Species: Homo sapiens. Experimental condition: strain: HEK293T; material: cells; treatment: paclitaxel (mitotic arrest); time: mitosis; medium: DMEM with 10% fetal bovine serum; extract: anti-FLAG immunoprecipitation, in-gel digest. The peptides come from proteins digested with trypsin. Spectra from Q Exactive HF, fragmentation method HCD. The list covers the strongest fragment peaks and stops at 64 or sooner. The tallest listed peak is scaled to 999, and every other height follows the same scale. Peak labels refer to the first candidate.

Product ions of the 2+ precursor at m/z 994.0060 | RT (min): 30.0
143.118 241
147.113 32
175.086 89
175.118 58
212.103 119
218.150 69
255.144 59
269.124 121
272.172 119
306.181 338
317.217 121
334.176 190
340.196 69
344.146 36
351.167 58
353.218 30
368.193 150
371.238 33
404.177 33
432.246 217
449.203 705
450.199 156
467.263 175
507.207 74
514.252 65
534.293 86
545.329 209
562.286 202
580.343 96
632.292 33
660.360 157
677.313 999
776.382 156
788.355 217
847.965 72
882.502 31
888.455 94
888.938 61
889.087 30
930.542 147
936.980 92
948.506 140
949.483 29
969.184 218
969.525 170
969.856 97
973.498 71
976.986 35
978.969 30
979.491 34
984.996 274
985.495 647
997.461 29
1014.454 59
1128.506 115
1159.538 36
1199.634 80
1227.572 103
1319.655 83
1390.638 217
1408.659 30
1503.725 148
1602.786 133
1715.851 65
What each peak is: y1 +R = 175.118, y2 +P = 272.172, y3 +V = 371.238, y6 +PC(cam)C(cam) = 788.355, y15^2 = 888.455, y16^2 +P = 936.980, b2 +NP = 212.103, b3 +G = 269.124, b4 +V = 368.193, b5 +V = 467.263, b6 +I = 580.343, b15 = 1715.851, y2-NH3 = 255.144, y8-NH3 = 1014.454, y9-NH3 = 1128.506, y10-NH3 = 1227.572, y11-NH3 = 1390.638, y12-NH3 = 1503.725, y13-NH3 = 1602.786, b4-NH3 = 351.167, a4 = 340.196, p-H2O^2 = 984.996, p-NH3^2 = 985.495, int PGVV = 353.218
Suggested sequence: NPGVVIYVNSRPC(cam)C(cam)VPR, probability 99%
Calculated mass: 1985.9928 Da
Matched intensity: 37%
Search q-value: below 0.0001
Protein's organism: Homo sapiens
Measured neutral mass: 1985.997 Da
Order not fixed by the main ion series: Y7-R11, P12-C14